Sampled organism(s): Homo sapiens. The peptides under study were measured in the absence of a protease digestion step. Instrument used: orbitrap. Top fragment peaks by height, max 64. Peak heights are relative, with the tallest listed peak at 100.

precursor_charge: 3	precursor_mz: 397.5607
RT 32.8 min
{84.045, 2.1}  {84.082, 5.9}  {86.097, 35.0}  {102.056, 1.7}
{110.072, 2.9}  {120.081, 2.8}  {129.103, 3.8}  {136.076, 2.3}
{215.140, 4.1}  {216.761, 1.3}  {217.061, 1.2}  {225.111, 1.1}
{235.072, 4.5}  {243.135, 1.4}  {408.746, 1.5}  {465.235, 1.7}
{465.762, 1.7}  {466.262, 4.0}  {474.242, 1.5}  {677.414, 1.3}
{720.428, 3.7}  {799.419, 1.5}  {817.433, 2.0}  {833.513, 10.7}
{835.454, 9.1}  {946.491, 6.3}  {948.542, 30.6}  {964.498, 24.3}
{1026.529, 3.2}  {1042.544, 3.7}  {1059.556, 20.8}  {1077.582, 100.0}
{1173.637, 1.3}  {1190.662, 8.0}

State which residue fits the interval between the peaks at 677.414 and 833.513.
The residue mass of arginine (R) is 156.101, which matches the gap of 156.099.

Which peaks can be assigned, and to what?
| m/z | ion |
|---|---|
| 84.05 | imm(E-H2O) |
| 84.08 | imm(K-NH3) |
| 86.10 | imm(L/I) |
| 102.06 | imm(E) |
| 120.08 | imm(F) |
| 215.14 | a2+ |
| 243.14 | b2+ |
| 408.75 | y6-NH3++ |
| 466.26 | y7-NH3++ |
| 677.41 | y5+ |
| 833.51 | y6+ |
| 948.54 | y7+ |
| 1042.54 | b8-NH3+ |
| 1077.58 | y8+ |
| 1190.66 | precursor+ |

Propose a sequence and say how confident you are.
{"LEDRNKRFI": 0.99}